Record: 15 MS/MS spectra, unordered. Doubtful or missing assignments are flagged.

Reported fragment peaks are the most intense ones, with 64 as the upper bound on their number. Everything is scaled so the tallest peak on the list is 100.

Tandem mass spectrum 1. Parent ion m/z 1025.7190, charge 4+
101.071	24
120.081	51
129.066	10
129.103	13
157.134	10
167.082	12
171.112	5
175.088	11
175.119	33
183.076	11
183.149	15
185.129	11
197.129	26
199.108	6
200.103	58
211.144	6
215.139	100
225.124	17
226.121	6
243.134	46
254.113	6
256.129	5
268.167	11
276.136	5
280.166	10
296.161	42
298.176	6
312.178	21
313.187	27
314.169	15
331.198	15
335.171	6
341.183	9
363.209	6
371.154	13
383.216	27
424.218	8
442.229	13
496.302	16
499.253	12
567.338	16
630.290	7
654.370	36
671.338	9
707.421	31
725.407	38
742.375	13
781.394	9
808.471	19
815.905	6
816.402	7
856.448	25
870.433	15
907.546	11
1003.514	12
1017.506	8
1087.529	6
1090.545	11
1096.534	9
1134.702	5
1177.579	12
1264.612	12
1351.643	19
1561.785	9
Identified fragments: y(1) (175.119) | y(2) (312.178) | y(3) (383.216) | y(4) (496.302) | y(5) (567.338) | y(6) (654.370) | y(7) (725.407) | y(7)^2 (363.209) | y(8) (856.448) | y(9) (1003.514) | y(10) (1090.545) | y(11) (1177.579) | y(12) (1264.612) | y(13) (1351.643) | y(15) (1561.785) | y(15)^2 (781.394) | b(2) (243.134) | b(3) (314.169) | b(4) (442.229) | y(16)-H3PO4^2 (815.905) | b(2)-H2O (225.124) | b(3)-H2O (296.161) | b(4)-H2O (424.218) | a(2) (215.139) | internal IA-CO (157.134) | internal PT-CO (171.112) | internal PI-CO (183.149) | internal IA (185.129) | internal PT (199.108) | internal AQ (200.103) | internal PI (211.144) | internal QP (226.121) | internal PTG (256.129) | internal QF (276.136) | internal PIS-H2O (280.166) | internal PIS (298.176) | internal IAQ (313.187) | internal PTGD (371.154) | internal PTGDK (499.253) | Q immonium (101.071) | F immonium (120.081) | y(16)-H3PO4^2 isotope (816.402)
Top candidate: EIAQPTGDKTAAQFSVS(ph)PSTFQS(ph)PISSSSFMASALAHR - speculative, 30%; or EIAQPTGDKT(ph)AAQFSVSPSTFQS(ph)PISSSSFMASALAHR - speculative, 20%; or EIAQPT(ph)GDKTAAQFSVSPSTFQS(ph)PISSSSFMASALAHR - speculative, 15%; or EIAQPTGDKTAAQFS(ph)VSPSTFQS(ph)PISSSSFMASALAHR - speculative, 10%; or other - speculative, 25%
Neutral mass: 4098.847 Da

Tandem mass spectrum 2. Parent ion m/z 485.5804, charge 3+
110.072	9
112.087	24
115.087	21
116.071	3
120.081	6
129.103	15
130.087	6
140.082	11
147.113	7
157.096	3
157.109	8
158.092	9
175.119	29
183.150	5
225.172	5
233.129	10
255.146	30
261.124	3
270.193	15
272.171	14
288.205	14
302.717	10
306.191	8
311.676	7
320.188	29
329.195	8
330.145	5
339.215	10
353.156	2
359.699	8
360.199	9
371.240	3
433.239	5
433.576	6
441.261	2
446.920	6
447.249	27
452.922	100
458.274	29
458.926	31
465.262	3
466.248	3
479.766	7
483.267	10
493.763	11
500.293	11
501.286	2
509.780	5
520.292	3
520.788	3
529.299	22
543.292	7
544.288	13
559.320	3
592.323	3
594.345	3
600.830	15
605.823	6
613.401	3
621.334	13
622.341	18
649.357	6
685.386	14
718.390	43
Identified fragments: y(1) (175.119) | y(2) (272.171) | y(3) (371.240) | y(4) (458.274) | y(5) (621.334) | y(6) (718.390) | y(6)^2 (359.699) | y(9)^2 (509.780) | b(2) (270.193) | y(1)-H2O (157.109) | y(1)-NH3 (158.092) | y(2)-NH3 (255.146) | y(10)-H3PO4^2 (544.288) | y(11)-H3PO4^2 (600.830) | b(3)-H3PO4 (339.215) | b(5)-H3PO4 (483.267) | b(6)-H3PO4^2 (320.188) | b(9)-H3PO4^2 (493.763) | b(10)-H3PO4^2 (543.292) | p-H3PO4^3 (452.922) | internal PY-CO (233.129) | internal PY (261.124) | R-NH3 immonium (112.087)
Top candidate: RLS(ph)SGRPYSVPR - good, 95%; or RLSS(ph)GRPYSVPR - speculative, 5%
Theoretical neutral mass: 1453.7191 Da; Neutral mass: 1453.719 Da

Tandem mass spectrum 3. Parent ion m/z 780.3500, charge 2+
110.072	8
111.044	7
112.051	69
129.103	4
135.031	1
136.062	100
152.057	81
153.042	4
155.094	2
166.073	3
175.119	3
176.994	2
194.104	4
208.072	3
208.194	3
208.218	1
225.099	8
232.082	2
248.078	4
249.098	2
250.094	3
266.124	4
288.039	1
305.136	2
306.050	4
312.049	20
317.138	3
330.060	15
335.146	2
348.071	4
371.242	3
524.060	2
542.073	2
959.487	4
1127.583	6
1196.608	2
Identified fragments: y(1) (175.119) | y(10) (959.487) | y(12) (1127.583) | b(2) (266.124) | y(13)-H3PO4 (1196.608) | b(2)-NH3 (249.098) | b(3)-H3PO4 (335.146) | H immonium (110.072)
Top candidate: HQS(ph)PAPQSTGVTGGR - good, 90%
Theoretical neutral mass: 1558.6889 Da; Neutral mass: 1558.685 Da

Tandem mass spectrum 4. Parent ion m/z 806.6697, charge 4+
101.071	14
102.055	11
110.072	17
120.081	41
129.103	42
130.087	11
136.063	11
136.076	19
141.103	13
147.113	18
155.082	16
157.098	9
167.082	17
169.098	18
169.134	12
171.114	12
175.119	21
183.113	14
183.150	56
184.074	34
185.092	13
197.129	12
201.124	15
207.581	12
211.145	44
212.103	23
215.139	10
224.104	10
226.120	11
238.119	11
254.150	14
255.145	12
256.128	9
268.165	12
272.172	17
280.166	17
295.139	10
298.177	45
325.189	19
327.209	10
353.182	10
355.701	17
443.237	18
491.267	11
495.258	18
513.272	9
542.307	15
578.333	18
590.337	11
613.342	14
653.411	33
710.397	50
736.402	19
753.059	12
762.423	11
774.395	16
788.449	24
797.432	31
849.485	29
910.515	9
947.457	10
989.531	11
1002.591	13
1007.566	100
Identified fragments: y(1) (175.119) | y(2) (272.172) | y(4) (443.237) | y(5) (542.307) | y(6) (613.342) | y(7) (710.397) | y(7)^2 (355.701) | y(8) (797.432) | y(9) (910.515) | y(10) (1007.566) | b(2) (171.114) | b(9) (947.457) | y(2)-NH3 (255.145) | b(3)-H3PO4 (254.150) | b(6)-H3PO4 (578.333) | b(8)-H3PO4 (736.402) | b(9)-H3PO4 (849.485) | internal SPA-H2O (238.119) | internal SPA (256.128) | internal PGI (268.165) | internal PLS-H2O (280.166) | internal PLS (298.177) | internal PNI (325.189)
Top candidate: VAT(ph)PNISALPLS(ph)PGSPGIVTAIPLSPAVGNPR - tentative, 45%; or VAT(ph)PNISALPLSPGS(ph)PGIVTAIPLSPAVGNPR - tentative, 40%; or other - speculative, 15%
Neutral mass: 3222.650 Da

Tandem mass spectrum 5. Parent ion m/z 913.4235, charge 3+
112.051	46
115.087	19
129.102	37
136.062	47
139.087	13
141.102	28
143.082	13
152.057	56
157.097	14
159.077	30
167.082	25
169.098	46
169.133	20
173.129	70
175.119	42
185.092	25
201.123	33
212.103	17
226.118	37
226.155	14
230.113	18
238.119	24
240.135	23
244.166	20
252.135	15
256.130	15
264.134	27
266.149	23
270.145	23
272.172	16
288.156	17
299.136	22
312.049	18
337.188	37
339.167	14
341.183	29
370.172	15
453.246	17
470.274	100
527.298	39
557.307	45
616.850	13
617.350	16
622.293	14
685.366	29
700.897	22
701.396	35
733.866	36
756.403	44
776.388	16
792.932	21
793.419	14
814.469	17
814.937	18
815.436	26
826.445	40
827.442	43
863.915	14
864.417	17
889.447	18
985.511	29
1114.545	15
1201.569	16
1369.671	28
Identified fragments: y(1) (175.119) | y(4) (470.274) | y(5) (557.307) | y(6) (685.366) | y(7) (756.403) | y(8) (827.442) | y(10) (985.511) | y(11) (1114.545) | y(12) (1201.569) | y(14) (1369.671) | y(15)^2 (733.866) | b(2) (201.123) | b(3) (288.156) | y(4)-NH3 (453.246) | b(3)-H2O (270.145) | b(4)-H2O (341.183) | a(2) (173.129) | internal SAA-H2O (212.103) | internal SAA (230.113) | internal PAS-H2O (238.119) | internal PAS (256.130) | internal PPA (266.149)
Top candidate: SISAAS(ph)AESSTISPPASEASAAQSPPTR - speculative, 30%; or SISAASAESSTIS(ph)PPASEASAAQSPPTR - speculative, 25%; or SISAASAES(ph)STISPPASEASAAQSPPTR - speculative, 15%; or SISAASAESS(ph)TISPPASEASAAQSPPTR - speculative, 10%; or other - speculative, 20%
Neutral mass: 2737.249 Da

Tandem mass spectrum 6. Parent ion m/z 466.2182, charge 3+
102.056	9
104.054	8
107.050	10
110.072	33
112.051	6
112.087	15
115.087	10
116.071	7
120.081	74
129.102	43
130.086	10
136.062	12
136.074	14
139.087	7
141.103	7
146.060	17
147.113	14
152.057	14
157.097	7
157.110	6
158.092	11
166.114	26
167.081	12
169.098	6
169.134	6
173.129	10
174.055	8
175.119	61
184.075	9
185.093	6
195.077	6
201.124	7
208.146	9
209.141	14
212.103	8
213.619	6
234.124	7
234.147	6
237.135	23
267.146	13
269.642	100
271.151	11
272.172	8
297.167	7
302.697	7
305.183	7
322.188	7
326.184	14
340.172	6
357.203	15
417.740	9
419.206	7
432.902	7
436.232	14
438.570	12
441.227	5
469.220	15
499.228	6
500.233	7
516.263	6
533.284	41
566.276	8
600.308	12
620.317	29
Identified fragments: y(1) (175.119) | y(2) (322.188) | y(3) (436.232) | y(4) (533.284) | y(4)^2 (267.146) | y(5) (620.317) | y(8)^2 (499.228) | b(2) (237.135) | y(1)-H2O (157.110) | y(1)-NH3 (158.092) | y(3)-NH3 (419.206) | y(4)-NH3 (516.263) | b(4)-H3PO4 (469.220) | b(5)-H3PO4 (566.276) | a(2) (209.141) | internal SP-CO (157.097) | internal SP-H2O (167.081) | internal LS-CO (173.129) | internal SP (185.093) | internal LS (201.124) | internal PN (212.103) | H immonium (110.072) | R-NH3 immonium (112.087) | F immonium (120.081) | Y immonium (136.074)
Top candidate: HVYS(ph)PLSPNFR - firm, 98%
Theoretical neutral mass: 1395.6337 Da; Neutral mass: 1395.633 Da

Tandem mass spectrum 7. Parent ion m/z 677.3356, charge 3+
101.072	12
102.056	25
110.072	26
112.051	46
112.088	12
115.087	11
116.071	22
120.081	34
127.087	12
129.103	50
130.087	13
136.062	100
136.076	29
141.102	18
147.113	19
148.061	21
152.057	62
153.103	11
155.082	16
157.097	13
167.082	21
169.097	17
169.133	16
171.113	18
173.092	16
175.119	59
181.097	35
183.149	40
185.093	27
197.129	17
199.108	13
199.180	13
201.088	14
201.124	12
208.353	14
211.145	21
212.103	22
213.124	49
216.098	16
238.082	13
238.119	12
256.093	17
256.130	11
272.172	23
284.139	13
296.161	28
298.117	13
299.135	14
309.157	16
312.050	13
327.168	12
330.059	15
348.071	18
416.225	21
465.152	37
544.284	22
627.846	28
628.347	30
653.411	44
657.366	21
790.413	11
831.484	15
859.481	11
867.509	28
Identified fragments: y(1) (175.119) | y(4) (416.225) | y(5) (544.284) | y(6) (657.366) | y(8) (867.509) | b(2) (197.129) | a(2) (169.133) | Q immonium (101.072) | R-NH3 immonium (112.088)
Top candidate: VPSPSGAST(ph)PTTPLLQGPSR - speculative, 25%; or VPS(ph)PSGASTPTTPLLQGPSR - speculative, 20%; or VPSPSGASTPTT(ph)PLLQGPSR - speculative, 15%; or VPSPSGAS(ph)TPTTPLLQGPSR - speculative, 15%; or other - speculative, 25%
Neutral mass: 2028.985 Da

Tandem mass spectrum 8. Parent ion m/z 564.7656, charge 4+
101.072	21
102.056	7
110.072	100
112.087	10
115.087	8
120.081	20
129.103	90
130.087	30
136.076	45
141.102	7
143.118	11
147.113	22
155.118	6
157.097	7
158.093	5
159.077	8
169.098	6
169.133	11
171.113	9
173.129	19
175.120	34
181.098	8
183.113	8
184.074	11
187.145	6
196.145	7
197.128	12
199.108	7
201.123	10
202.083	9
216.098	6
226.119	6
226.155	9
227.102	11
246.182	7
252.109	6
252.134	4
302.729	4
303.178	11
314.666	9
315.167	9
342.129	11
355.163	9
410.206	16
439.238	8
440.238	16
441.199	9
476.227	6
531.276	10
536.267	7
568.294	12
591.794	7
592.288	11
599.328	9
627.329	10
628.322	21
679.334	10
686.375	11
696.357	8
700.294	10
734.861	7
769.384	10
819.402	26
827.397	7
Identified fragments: y(1) (175.120) | y(2) (303.178) | y(3) (440.238) | y(4) (568.294) | y(5) (696.357) | y(1)-NH3 (158.093) | y(5)-NH3 (679.334) | y(12)-H3PO4^2 (769.384) | b(4)-NH3 (476.227) | a(1) (101.072) | E immonium (102.056) | H immonium (110.072) | R-NH3 immonium (112.087) | Y immonium (136.076)
Top candidate: QLNHQPS(ph)REQVYQQHQR - fair, 65%; or QLNHQPSREQVY(ph)QQHQR - speculative, 25%
Neutral mass: 2255.033 Da

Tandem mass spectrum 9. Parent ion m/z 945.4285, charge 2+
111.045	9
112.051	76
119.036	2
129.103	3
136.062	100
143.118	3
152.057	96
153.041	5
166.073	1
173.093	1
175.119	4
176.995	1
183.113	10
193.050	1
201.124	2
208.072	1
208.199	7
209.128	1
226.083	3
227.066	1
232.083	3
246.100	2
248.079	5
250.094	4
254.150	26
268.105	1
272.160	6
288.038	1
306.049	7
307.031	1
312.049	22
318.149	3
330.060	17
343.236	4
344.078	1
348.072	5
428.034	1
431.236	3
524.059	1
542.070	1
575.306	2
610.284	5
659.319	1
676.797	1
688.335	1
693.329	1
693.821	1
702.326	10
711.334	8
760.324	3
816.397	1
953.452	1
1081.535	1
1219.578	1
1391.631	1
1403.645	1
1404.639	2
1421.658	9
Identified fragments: y(1) (175.119) | y(3) (431.236) | y(5) (688.335) | y(6) (816.397) | y(7) (953.452) | y(12)^2 (760.324) | b(2) (201.124) | b(3) (272.160) | y(12)-H3PO4 (1421.658) | y(12)-H3PO4^2 (711.334) | b(2)-H2O (183.113) | b(3)-H2O (254.150)
Top candidate: VTAVPS(ph)SSQHQQEQQR - tentative, 40%; or VTAVPSSS(ph)QHQQEQQR - tentative, 40%; or VTAVPSS(ph)SQHQQEQQR - speculative, 20%
Neutral mass: 1888.842 Da

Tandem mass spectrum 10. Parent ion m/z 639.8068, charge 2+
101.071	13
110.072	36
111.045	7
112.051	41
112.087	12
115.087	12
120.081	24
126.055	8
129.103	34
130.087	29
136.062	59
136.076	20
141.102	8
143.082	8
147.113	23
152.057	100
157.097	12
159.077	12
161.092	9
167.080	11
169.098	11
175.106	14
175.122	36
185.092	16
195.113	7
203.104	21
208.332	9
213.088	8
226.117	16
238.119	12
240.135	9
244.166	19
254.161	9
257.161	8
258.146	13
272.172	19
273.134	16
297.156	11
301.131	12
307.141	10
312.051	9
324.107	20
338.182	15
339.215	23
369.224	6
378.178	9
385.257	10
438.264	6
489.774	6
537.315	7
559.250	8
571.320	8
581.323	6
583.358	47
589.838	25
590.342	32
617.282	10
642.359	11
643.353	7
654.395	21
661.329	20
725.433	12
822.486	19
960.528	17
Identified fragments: y(1) (175.122) | y(3) (385.257) | y(5) (583.358) | y(6) (654.395) | y(7) (725.433) | y(8) (822.486) | b(2) (203.104) | y(10)-H3PO4^2 (489.774) | b(2)-H2O (185.092) | a(2) (175.106) | R-NH3 immonium (112.087)
Top candidate: TTSS(ph)PAAPTPLR - fair, 80%; or TTS(ph)SPAAPTPLR - speculative, 15%
Neutral mass: 1277.599 Da

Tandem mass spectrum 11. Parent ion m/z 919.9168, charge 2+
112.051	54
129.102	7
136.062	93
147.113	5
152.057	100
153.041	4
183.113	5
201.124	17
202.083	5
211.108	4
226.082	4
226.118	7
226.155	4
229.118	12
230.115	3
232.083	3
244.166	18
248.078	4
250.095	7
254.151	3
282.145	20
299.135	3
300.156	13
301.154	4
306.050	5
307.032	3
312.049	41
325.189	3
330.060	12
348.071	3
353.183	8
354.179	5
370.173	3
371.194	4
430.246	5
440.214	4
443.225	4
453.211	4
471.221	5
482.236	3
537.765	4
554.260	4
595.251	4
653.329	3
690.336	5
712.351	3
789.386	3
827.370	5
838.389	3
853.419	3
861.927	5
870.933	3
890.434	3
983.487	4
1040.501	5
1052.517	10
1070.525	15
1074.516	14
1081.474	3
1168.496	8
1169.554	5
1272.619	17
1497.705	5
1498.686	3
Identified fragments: y(1) (147.113) | y(2) (244.166) | y(5) (595.251) | y(7) (838.389) | y(10) (1081.474) | y(11) (1168.496) | b(2) (229.118) | b(3) (300.156) | b(4) (371.194) | y(1)-H2O (129.102) | y(2)-H2O (226.155) | y(10)-H3PO4 (983.487) | y(11)-H3PO4 (1070.525) | b(2)-H2O (211.108) | b(3)-H2O (282.145) | b(4)-H2O (353.183) | b(5)-H2O (440.214) | b(6)-H2O (554.260) | b(7)-H2O (653.329) | b(16)-H3PO4 (1497.705) | a(2) (201.124) | p-H3PO4^2 (870.933) | internal SGG (202.083) | internal AAS (230.115) | internal SNV (301.154)
Top candidate: EVAASNVSGGESRPSS(ph)PK - fair, 80%; or EVAASNVSGGESRPS(ph)SPK - speculative, 15%
Neutral mass: 1837.819 Da

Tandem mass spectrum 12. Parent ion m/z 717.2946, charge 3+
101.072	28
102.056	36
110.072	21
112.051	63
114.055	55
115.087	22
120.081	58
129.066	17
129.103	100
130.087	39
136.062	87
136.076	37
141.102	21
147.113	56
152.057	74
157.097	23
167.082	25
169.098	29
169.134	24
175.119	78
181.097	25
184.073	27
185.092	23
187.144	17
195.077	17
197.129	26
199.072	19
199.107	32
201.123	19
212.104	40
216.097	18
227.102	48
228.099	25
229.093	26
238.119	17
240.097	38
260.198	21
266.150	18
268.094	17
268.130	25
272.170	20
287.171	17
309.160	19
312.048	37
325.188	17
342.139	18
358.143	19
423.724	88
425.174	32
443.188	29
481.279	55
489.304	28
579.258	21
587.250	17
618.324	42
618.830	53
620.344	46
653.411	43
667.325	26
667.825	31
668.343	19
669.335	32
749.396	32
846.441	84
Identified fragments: y(1) (147.113) | y(2) (260.198) | y(4) (489.304) | y(5) (620.344) | y(7) (846.441) | y(7)^2 (423.724) | b(1) (114.055) | b(2) (228.099) | b(3) (342.139) | b(4) (443.188) | y(1)-H2O (129.103) | y(1)-NH3 (130.087) | b(4)-H2O (425.174) | internal PEM (358.143) | internal PEMTQ (587.250) | Q immonium (101.072) | E immonium (102.056)
Top candidate: (ac)-ANNTIT(ph)PSS(ph)SEPEMTQIK - speculative, 30%; or (ac)-ANNTIT(ph)PS(ph)SSEPEMTQIK - speculative, 25%; or (ac)-ANNTIT(ph)PSSS(ph)EPEMTQIK - speculative, 20%; or (ac)-ANNT(ph)IT(ph)PSSSEPEMTQIK - speculative, 10%; or other - speculative, 15%
Neutral mass: 2148.862 Da

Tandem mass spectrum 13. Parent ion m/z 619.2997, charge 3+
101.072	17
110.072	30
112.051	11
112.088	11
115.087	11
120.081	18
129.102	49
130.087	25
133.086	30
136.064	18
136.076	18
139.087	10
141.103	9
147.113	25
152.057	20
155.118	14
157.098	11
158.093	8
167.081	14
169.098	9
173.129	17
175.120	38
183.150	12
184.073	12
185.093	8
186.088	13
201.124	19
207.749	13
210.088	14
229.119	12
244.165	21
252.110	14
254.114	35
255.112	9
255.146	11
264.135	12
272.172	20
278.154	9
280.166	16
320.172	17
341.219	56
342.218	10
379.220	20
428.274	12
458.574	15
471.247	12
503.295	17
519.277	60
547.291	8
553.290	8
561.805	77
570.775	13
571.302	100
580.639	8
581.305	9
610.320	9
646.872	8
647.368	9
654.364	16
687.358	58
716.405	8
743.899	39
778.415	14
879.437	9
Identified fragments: y(1) (175.120) | y(2) (272.172) | y(6) (654.364) | y(10)^2 (561.805) | y(12)^2 (687.358) | y(13)^2 (743.899) | y(1)-NH3 (158.093) | y(2)-NH3 (255.146) | y(10)-NH3^2 (553.290) | y(11)-NH3^2 (610.320) | y(14)-H3PO4^2 (778.415) | b(2)-H2O (185.093) | Q immonium (101.072) | H immonium (110.072) | R-NH3 immonium (112.088)
Top candidate: TTS(ph)IHNPQSRPTPSPR - tentative, 45%; or T(ph)TSIHNPQSRPTPSPR - speculative, 25%; or TT(ph)SIHNPQSRPTPSPR - speculative, 15%
Neutral mass: 1854.877 Da

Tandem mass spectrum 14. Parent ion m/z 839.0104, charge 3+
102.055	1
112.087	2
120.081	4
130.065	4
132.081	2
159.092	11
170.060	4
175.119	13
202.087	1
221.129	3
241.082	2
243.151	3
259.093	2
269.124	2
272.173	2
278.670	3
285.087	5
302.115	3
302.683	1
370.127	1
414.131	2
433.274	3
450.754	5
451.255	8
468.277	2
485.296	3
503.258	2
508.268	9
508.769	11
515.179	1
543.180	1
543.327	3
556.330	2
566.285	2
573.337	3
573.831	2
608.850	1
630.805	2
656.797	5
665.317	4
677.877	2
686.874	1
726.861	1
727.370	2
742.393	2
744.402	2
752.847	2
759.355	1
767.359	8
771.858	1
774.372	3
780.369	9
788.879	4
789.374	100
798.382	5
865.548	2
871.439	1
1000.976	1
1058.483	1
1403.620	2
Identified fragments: y(1) (175.119) | y(4) (485.296) | y(4)^2 (243.151) | y(5) (556.330) | y(5)^2 (278.670) | y(8) (865.548) | y(8)^2 (433.274) | b(2) (302.115) | y(11)-H3PO4^2 (573.337) | y(12)-H3PO4^2 (608.850) | y(19)-H3PO4^2 (1058.483) | E immonium (102.055) | R-NH3 immonium (112.087) | W immonium (159.092)
Top candidate: WDEEEEESS(ph)APNS(ph)PVLAPGRR - tentative, 50%; or WDEEEEES(ph)SAPNS(ph)PVLAPGRR - speculative, 35%
Neutral mass: 2514.009 Da

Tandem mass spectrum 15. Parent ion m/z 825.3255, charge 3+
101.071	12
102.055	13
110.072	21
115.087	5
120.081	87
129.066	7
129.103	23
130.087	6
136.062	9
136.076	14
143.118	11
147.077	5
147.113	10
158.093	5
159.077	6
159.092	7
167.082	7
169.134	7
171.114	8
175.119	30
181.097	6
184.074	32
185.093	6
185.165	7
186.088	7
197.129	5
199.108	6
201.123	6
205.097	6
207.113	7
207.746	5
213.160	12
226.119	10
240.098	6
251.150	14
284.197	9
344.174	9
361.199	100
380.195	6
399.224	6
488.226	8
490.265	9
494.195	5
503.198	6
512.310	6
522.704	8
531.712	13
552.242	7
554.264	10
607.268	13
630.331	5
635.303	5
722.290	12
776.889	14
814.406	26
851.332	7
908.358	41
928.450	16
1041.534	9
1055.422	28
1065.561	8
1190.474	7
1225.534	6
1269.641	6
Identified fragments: y(1) (175.119) | y(2) (361.199) | y(4) (607.268) | y(5) (722.290) | y(6) (851.332) | y(7) (908.358) | y(8) (1055.422) | y(10) (1225.534) | b(2) (251.150) | b(3) (380.195) | b(5) (552.242) | y(1)-NH3 (158.093) | y(2)-NH3 (344.174) | internal GA-CO (101.071) | internal GA (129.066) | internal GL-CO (143.118) | internal GL (171.114) | internal GGA (186.088) | internal FG (205.097) | E immonium (102.055) | H immonium (110.072) | F immonium (120.081) | W immonium (159.092)
Top candidate: IHEDGS(ph)SEEGGAGLFGEDMDWR - tentative, 55%; or IHEDGSS(ph)EEGGAGLFGEDMDWR - tentative, 45%
Neutral mass: 2472.955 Da

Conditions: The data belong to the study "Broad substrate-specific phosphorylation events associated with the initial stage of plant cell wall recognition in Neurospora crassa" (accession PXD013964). Sampled organism(s): Neurospora crassa. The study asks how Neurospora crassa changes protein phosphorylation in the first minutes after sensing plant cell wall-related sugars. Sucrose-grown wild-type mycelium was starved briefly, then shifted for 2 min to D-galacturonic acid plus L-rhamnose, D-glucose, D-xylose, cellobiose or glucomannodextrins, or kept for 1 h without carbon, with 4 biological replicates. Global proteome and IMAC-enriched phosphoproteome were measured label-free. Proteolysis was carried out with trypsin. Acquired on Q Exactive.